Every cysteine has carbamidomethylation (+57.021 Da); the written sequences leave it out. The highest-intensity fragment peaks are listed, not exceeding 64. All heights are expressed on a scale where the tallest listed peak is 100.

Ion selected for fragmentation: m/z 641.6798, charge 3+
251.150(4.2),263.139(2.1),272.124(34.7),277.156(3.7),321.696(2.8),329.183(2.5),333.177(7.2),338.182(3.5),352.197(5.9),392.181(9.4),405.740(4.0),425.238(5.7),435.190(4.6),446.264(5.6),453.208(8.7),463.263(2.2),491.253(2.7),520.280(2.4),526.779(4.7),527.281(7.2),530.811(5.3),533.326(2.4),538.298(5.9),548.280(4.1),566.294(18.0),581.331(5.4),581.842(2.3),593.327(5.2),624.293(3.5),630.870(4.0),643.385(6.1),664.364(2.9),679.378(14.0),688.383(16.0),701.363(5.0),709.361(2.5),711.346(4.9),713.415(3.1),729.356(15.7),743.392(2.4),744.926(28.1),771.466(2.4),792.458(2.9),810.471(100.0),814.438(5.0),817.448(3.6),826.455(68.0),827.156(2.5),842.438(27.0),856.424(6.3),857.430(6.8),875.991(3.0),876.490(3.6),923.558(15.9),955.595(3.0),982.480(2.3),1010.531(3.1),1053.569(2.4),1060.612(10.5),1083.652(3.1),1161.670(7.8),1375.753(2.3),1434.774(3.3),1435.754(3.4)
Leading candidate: DGVYLDVTHIPAPVLDAK, probability 0.99
Calculated mass: 1922.0149 Da; Precursor mass error: +1.4 ppm; Bond coverage: 13 of 17; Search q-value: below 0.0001
Annotation: internal HI at 251.150; internal VY at 263.139; b3 at 272.124; internal YL at 277.156; y6^2 at 321.696; y3 at 333.177; internal VTH at 338.182; internal THI at 352.197; internal YLD at 392.181; y8^2 at 405.740; internal PVLD at 425.238; b4 at 435.190; y4 at 446.264; internal DVTH at 453.208; internal VYLD at 491.253; a5 at 520.280; y10^2 at 530.811; b5 at 548.280; y11^2 at 581.331; internal PAPVLD at 593.327; y12^2 at 630.870; y13-H2O^2 at 679.378; y13^2 at 688.383; y7 at 713.415; y14^2 at 744.926; y8-H2O at 792.458; y8 at 810.471; y15-H2O^2 at 817.448; y15^2 at 826.455; y16^2 at 875.991; y16^2 iso1 at 876.490; y9 at 923.558; y10 at 1060.612; y11 at 1161.670; y13 at 1375.753

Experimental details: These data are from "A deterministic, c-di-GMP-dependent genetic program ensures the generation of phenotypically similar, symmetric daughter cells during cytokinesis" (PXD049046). The sample derives from Myxococcus xanthus. Conditions of this sample: material: cells; treatment: biotin 100 µM and cephalexin 35 µg/ml; time: 4 h; medium: 1% CTT liquid medium; extract: streptavidin enrichment of biotinylated proteins, on-bead tryptic digest. Cleaved with trypsin. The instrument in this experiment was Orbitrap Exploris 480; ions were fragmented by HCD.